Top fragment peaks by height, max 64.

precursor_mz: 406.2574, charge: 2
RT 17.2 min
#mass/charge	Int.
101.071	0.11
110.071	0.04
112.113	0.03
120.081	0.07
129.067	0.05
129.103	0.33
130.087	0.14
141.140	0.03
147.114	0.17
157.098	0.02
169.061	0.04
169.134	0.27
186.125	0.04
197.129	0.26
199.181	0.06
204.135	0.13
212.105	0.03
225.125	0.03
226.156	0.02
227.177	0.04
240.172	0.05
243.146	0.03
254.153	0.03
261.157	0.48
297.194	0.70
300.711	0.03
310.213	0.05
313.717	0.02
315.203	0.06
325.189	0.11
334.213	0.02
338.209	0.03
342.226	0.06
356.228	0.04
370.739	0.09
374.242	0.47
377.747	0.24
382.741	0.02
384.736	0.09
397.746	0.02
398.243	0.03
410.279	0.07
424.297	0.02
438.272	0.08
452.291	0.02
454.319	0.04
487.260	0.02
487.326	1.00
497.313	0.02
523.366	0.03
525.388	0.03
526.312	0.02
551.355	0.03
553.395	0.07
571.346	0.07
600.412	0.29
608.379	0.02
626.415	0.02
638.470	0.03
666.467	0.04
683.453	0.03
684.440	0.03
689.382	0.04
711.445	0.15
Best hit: GAT[Dehydrated]ILLGGK - highly likely
Modifications: dehydration on T3
Molecular formula: C37H66N10O10
Precursor mass error: +4.8 ppm
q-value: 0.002
Observed mass: 810.500 Da
What each peak is:
147.114  y1
204.135  y2
261.157  y3
374.242  y4
487.326  y5
600.412  y6
300.711  y6^2
683.453  y7
342.226  y7^2
377.747  y8^2
129.067  b2
212.105  b3
325.189  b4
438.272  b5
551.355  b6
608.379  b7
129.103  y1-H2O
130.087  y1-NH3
186.125  y2-H2O
243.146  y3-H2O
356.228  y4-H2O
101.071  a2
297.194  a4
410.279  a5
523.366  a6
397.746  p-NH3^2
169.134  int. T[Dehydrated]I-CO
197.129  int. T[Dehydrated]I
199.181  int. IL-CO
227.177  int. IL
310.213  int. T[Dehydrated]IL

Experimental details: The biological source of the sample is Acididesulfobacillus acetoxydans. The sample: strain: DSM 29876; material: cells; medium: anoxic basal medium with glycerol and yeast extract; time: mid-exponential phase; treatment: nitrate as electron acceptor (20 mM nitrate). The proteins underwent trypsin digestion. These are HCD spectra acquired on Orbitrap Exploris 480.